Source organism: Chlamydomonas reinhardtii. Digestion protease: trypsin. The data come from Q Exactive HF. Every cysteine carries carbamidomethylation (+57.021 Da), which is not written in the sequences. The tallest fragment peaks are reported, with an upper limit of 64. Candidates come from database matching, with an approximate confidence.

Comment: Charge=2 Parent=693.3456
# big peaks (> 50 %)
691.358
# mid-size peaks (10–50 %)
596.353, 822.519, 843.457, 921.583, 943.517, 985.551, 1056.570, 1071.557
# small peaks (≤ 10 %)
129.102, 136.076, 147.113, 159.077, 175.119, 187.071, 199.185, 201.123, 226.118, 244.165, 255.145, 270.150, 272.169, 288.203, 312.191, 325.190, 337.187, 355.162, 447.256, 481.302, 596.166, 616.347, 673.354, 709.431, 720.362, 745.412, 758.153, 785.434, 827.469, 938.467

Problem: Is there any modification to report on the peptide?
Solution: No, nothing to report.

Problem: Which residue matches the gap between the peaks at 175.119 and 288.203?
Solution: Observed 113.084, residue mass 113.084, matched to leucine or isoleucine (L/I).

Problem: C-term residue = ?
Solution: Arginine, R.

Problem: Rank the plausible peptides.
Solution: DAQPMNIVNDLR (very strong)

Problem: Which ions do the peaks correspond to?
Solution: 1071.557 [y9], 616.347 [y5], 288.203 [y2], 175.119 [y1], 187.071 [b2], 159.077 [a2]

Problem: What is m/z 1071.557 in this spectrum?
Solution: The ion y9 accounts for m/z 1071.557: the last 9 residues (PMNIVNDLR), charge 1+.

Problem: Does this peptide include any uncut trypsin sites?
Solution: It has none.

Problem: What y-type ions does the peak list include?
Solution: y1, y2, y5 and y9.